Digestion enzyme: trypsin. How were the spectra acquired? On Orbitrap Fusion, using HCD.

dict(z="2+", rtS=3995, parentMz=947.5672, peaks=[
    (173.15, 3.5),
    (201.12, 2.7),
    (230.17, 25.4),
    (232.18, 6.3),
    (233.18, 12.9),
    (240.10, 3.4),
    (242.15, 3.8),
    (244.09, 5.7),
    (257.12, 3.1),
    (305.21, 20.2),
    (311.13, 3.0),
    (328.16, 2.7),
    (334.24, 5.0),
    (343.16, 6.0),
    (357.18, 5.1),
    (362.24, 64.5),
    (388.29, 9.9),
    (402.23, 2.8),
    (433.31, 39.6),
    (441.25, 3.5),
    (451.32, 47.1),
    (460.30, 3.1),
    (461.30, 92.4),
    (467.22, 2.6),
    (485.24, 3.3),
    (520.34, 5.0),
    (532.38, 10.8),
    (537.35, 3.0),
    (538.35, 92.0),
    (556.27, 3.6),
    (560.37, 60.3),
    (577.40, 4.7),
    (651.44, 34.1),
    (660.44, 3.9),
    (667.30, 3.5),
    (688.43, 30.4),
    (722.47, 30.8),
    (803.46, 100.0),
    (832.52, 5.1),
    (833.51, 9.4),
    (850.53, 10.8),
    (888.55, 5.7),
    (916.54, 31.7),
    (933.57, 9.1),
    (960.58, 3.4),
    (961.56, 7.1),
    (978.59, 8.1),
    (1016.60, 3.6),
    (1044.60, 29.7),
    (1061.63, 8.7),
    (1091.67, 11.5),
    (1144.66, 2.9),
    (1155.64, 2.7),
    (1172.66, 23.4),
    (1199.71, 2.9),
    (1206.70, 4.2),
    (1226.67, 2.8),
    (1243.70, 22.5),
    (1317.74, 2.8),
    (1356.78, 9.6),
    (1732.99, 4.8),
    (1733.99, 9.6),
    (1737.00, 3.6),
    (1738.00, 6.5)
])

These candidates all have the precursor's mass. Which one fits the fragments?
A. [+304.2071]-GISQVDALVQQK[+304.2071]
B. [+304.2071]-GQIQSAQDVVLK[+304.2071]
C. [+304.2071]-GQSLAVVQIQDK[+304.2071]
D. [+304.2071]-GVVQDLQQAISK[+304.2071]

Answer: D
Matching the b and y ions to the spectrum gives 2 for A, 2 for B, 2 for C and 18 for D.

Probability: 99%
Fragment assignments:
451.32  y1
538.35  y2
651.44  y3
722.47  y4
850.53  y5
978.59  y6
1091.67  y7
1206.70  y8
362.24  b1
461.30  b2
560.37  b3
688.43  b4
803.46  b5
916.54  b6
1044.60  b7
1172.66  b8
1243.70  b9
1356.78  b10
520.34  y2-H2O
832.52  y5-H2O
833.51  y5-NH3
960.58  y6-H2O
961.56  y6-NH3
1317.74  y9-NH3
1155.64  b8-NH3
1226.67  b9-NH3
334.24  a1
433.31  a2
532.38  a3
660.44  a4
888.55  a6
1016.60  a7
1144.66  a8
201.12  int(IS)
242.15  int(LQ)
244.09  int(QD)
257.12  int(QQ)
328.16  int(QQA)
343.16  int(VQD)
357.18  int(QDL)
441.25  int(LQQA)
485.24  int(QDLQ)
305.21  tag ion